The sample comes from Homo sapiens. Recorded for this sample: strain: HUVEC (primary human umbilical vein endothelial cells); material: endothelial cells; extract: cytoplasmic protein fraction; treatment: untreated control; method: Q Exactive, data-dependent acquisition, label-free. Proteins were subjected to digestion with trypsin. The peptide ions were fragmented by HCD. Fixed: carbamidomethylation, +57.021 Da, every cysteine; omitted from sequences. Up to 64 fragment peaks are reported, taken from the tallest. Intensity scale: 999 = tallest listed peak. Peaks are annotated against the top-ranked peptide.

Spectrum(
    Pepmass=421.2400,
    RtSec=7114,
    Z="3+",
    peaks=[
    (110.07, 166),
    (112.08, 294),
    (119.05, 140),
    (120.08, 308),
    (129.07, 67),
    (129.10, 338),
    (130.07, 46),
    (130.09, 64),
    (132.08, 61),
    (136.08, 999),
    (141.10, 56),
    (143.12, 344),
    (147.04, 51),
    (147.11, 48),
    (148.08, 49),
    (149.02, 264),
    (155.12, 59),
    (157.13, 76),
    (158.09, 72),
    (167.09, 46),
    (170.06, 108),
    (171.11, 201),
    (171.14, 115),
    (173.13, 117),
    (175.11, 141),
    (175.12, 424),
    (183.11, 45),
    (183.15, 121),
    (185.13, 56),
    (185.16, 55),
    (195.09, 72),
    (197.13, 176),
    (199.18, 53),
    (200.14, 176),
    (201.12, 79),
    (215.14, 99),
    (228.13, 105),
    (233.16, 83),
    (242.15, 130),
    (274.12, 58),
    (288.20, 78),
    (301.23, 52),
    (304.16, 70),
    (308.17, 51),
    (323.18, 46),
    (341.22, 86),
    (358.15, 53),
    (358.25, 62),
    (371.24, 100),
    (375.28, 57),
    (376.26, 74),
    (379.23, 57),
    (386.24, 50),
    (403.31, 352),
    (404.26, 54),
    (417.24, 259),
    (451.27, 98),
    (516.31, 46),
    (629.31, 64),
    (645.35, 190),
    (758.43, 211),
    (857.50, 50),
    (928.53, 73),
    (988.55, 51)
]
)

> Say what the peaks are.
imm H at 110.07, imm Y at 136.08, y1-NH3 at 158.09, y1 at 175.12, int GIA at 242.15, y2 at 288.20, y5²⁺ at 323.18, int GIAV at 341.22, int GHY at 358.15, y3 at 451.27, y5 at 645.35, y6 at 758.43, y7 at 857.50, y8 at 928.53

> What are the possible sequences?
YGIAVLGHYLR
Probability: 99%
Other contenders: n/a

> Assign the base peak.
The annotation at m/z 136.08 is imm Y, which stands for the immonium ion of tyrosine.

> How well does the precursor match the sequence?
The error is +0.2 ppm relative to the theoretical m/z of 421.2399.

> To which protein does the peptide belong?
Integrin alpha-10 (ITGA10, O75578), residues 300 to 310.

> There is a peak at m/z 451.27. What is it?
It is y3 at m/z 451.27: the last 3 residues (YLR), charge 1+.